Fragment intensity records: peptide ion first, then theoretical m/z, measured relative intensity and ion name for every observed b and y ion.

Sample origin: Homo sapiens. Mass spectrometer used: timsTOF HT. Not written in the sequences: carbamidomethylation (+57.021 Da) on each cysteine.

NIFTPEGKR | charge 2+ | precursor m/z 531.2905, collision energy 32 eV
360.235(508) "y3"
375.203(467) "b3"
586.331(917) "y5"
687.378(999) "y6"
834.447(459) "y7"
947.531(303) "y8"

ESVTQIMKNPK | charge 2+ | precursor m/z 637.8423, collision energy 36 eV
217.082(999) "b2"
358.208(786) "y3"
417.198(505) "b4"
486.303(409) "y4"
617.344(175) "y5"
730.428(229) "y6"
858.487(452) "y7"
959.534(186) "y8"
1145.635(181) "y10"

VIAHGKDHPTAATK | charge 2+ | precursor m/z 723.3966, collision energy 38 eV
390.235(603) "y4"
421.256(552) "b4"
588.335(833) "y6"
606.372(999) "b6"
721.399(780) "b7"
725.394(385) "y7"
840.421(666) "y8"
858.458(749) "b8"
968.516(375) "y9"
1025.537(812) "y10"
1127.596(343) "b11"
1198.633(770) "b12"

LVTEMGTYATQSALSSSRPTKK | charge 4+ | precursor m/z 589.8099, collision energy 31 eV
443.250(563) "b4"
445.756(908) "y8^2"
502.298(881) "y9^2"
537.817(999) "y10^2"
574.291(500) "b5"
581.333(799) "y11^2"
645.362(899) "y12^2"
695.886(836) "y13^2"
731.405(736) "y14^2"
812.936(745) "y15^2"
890.505(418) "y8"
891.971(436) "y17^2"
895.423(944) "b8"
957.491(690) "y18^2"
1003.589(300) "y9"
1074.627(681) "y10"
1161.659(672) "y11"

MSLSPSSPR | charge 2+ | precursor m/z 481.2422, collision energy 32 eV
219.080(236) "b2"
332.164(427) "b3"
359.204(270) "y3"
419.196(225) "b4"
446.236(453) "y4"
543.289(999) "y5"
630.321(172) "y6"
743.405(816) "y7"
830.437(289) "y8"

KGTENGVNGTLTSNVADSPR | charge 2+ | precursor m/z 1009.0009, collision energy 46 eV
359.204(704) "y3"
545.268(818) "y5"
758.379(522) "y7"
845.411(999) "y8"
1331.655(534) "y13"